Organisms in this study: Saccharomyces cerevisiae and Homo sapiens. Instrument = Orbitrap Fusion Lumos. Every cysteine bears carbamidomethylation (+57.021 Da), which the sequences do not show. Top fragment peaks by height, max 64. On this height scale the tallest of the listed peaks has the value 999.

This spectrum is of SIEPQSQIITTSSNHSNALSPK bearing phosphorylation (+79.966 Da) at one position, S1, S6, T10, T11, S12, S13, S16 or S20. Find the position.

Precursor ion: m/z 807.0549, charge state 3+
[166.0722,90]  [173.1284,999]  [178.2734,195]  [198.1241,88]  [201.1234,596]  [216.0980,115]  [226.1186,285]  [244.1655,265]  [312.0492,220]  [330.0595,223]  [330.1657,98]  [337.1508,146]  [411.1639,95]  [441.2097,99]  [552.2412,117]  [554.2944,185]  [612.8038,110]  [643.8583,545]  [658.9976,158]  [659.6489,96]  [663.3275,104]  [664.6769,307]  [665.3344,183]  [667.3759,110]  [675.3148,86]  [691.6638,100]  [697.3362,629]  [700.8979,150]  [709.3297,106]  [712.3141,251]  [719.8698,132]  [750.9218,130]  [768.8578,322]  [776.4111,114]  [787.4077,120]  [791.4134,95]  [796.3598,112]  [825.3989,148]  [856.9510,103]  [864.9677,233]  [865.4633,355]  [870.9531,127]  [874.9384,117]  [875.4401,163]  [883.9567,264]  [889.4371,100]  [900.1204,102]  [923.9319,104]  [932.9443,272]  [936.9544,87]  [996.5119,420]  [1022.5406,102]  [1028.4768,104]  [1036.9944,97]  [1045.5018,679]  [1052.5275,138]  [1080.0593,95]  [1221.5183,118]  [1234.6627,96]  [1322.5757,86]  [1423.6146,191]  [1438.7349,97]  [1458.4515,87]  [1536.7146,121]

The modification lies on S20, hence SIEPQSQIITTSSNHSNALS[+79.9663]PK. Looking at y3 at 411.1639 and y6 at 709.3297, the match is with S20, not with S16. Evidence: y3 at 411.1639, y6 at 709.3297 and y7 at 796.3598. Fits S20. Does not fit S13. Supporting ion data: y3 at 411.1639, y6 at 709.3297 and y7 at 796.3598. Fit: S20, not S12.

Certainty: secure
Peaks accounted for: 173.1284 a2, 1045.5018 y19++, 697.3362 y19+++, 201.1234 b2, 768.8578 y14++, 226.1186 internal PQ, 932.9443 y17++, 244.1655 y2, 883.9567 y17-H3PO4++, 712.3141 y13++, 1423.6146 y13, 554.2944 internal PQSQI, 825.3989 y15++, 719.8698 y14-H3PO4++, 1536.7146 y14, 1221.5183 y11, 216.0980 internal QS, 776.4111 y15-H3PO4++, 796.3598 y7, 612.8038 y12-H3PO4++, 667.3759 internal PQSQII, 709.3297 y6, 663.3275 y13-H3PO4++, 923.9319 y17-H2O++, 889.4371 y16++, 441.2097 internal PQSQ, 330.1657 b3, 1438.7349 y14-H3PO4, 1036.9944 y19-NH3++, 411.1639 y3, 198.1241 internal PQ-CO, 1322.5757 y12